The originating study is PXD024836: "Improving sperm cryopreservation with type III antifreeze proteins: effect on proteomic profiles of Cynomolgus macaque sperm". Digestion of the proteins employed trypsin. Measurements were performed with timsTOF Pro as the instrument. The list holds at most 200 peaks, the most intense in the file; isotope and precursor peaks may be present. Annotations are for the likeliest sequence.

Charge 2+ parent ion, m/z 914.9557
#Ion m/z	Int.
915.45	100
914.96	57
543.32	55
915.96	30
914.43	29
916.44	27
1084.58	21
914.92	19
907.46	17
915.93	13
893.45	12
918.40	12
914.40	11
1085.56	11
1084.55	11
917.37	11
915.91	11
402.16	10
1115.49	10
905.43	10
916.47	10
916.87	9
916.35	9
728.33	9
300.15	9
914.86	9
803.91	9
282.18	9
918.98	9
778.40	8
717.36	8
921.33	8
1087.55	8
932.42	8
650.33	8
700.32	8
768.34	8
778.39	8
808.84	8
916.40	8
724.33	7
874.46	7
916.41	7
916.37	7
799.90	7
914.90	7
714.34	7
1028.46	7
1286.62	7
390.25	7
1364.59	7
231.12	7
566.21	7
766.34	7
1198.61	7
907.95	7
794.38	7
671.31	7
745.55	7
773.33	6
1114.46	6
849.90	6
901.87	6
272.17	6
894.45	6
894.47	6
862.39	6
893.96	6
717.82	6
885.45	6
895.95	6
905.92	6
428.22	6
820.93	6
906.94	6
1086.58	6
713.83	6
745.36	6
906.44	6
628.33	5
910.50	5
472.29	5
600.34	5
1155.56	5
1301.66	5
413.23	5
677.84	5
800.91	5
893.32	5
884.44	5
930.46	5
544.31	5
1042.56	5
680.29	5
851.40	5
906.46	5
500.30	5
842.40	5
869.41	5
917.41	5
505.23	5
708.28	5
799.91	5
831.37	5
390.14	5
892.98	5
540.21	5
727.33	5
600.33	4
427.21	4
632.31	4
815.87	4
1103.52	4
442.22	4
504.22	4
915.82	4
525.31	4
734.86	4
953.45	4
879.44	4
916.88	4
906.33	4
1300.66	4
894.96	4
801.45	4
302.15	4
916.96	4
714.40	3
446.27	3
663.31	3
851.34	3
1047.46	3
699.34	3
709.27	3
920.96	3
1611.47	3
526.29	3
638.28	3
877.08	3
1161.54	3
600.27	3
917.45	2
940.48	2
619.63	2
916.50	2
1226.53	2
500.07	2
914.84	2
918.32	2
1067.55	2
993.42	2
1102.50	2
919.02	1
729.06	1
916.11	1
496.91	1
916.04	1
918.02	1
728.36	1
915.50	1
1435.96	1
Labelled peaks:
231.12 → b2
300.15 → LGE internal
302.15 → MLG internal
402.16 → GETN internal
446.27 → y4
525.31 → y5-H2O
526.29 → y5-NH3
543.32 → y5
544.31 → y5 iso1
650.33 → y12^2
727.33 → b7-H2O
728.33 → b7-NH3
734.86 → y14-NH3^2
745.36 → b7
799.91 → y15^2
801.45 → y7
842.40 → b8
906.46 → prec-NH3^2
914.96 → prec^2
915.45 → prec^2 iso1
1028.46 → b10
1067.55 → y10-NH3
1084.58 → y10
1115.49 → b11
1198.61 → y11
1286.62 → b12
Candidate: VMLGETNPADSK(+43.01)PGTIR
Confidence: strong, 85%
Next best: none
Elemental formula: C76H129N23O27S
Error: -9.9 ppm
Bonds covered: 9 of 16
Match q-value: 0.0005
Observed mass: 1827.897 Da
Order taken from the database: V1-M2, L3-E5, A9-D10, G14-R17